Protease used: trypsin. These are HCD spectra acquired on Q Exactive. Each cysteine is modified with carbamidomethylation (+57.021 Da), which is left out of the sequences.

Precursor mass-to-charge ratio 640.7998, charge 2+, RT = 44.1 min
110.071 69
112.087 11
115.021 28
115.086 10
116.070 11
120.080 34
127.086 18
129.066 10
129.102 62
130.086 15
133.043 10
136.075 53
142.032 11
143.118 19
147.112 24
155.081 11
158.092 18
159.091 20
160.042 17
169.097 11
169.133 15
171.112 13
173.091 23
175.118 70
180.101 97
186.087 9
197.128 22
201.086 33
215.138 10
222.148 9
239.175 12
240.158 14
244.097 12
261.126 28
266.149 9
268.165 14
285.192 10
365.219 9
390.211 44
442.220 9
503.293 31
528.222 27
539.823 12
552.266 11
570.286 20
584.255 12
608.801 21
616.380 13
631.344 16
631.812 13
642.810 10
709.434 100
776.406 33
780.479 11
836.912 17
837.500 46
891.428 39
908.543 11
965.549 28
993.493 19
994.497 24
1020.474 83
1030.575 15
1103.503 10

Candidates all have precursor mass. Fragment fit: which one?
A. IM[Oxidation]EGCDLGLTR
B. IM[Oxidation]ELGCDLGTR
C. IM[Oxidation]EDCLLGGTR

C, which is IM[Oxidation]EDCLLGGTR. b and y ions matched in the spectrum: 5 for A, 5 for B and 9 for C.

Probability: 0.99
Peak annotations:
112.087,Imm-R-NH3
133.043,Imm-C(cam)
158.092,y1-NH3
175.118,y1
197.128,b2-CH4SO
261.126,b2
390.211,y4
503.293,y5
584.255,y10 2+
608.801,precursor-CH4SO 2+
616.380,y6
776.406,y7
891.428,y8
1020.474,y9